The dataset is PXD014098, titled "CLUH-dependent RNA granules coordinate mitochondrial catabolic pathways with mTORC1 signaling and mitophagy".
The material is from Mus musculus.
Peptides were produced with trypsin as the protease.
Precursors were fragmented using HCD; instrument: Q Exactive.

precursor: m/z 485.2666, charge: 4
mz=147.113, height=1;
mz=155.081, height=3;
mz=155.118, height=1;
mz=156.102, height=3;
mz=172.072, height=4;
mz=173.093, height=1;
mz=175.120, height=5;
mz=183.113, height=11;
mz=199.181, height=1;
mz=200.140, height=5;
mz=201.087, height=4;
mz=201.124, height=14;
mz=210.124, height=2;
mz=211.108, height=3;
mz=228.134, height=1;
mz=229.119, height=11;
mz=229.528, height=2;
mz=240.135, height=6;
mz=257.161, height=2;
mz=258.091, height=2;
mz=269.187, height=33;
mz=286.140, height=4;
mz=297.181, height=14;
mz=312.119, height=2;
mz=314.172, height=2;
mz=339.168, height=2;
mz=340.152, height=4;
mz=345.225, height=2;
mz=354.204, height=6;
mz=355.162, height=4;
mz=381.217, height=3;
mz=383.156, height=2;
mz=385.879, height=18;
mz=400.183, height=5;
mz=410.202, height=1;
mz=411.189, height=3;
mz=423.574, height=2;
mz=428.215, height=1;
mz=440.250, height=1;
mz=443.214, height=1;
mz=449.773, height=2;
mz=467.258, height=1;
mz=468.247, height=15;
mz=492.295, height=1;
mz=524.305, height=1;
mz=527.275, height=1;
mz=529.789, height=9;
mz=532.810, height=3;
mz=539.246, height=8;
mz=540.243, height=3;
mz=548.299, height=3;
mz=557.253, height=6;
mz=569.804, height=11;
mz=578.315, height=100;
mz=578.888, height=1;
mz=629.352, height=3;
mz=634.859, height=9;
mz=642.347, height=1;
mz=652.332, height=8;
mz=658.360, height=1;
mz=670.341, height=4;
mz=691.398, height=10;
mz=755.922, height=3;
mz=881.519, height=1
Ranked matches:
1. QVEAELLPC[+57.0215]LRHFGLR (99%)
Chemical formula: C86H140N26O23S; Theoretical neutral mass: 1937.0305 Da; Mass error: +3.5 ppm; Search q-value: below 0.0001; Source protein: Aflatoxin B1 aldehyde reductase member 2 (Akr7a2, Q8CG76); Residues the ladder does not order: Q1-V2, E3-A4, L10-R11, G14-L15
Ions assigned: int EA-28 173.09; y1 175.12; a2 200.14; int EA 201.09; int VE-28 201.12; b2-18 210.12; b2-17 211.11; b2 228.13; int VE 229.12; int PC[+57.0215] 258.09; int AEL 314.17; b3-18 339.17; b3-17 340.15; y3 345.23; y9(3+) 385.88; b4-18 410.20; b4-17 411.19; y10(3+) 423.57; b4 428.22; int EAEL 443.21; y7(2+) 449.77; y4 492.30; int PC[+57.0215]LR 527.28; y8(2+) 529.79; b5-18 539.25; b5 557.25; y9-17(2+) 569.80; y9(2+) 578.32; y5 629.35; y10(2+) 634.86; a6 642.35; b6-18 652.33; b6 670.34; y11(2+) 691.40; y12(2+) 755.92; y7-17 881.52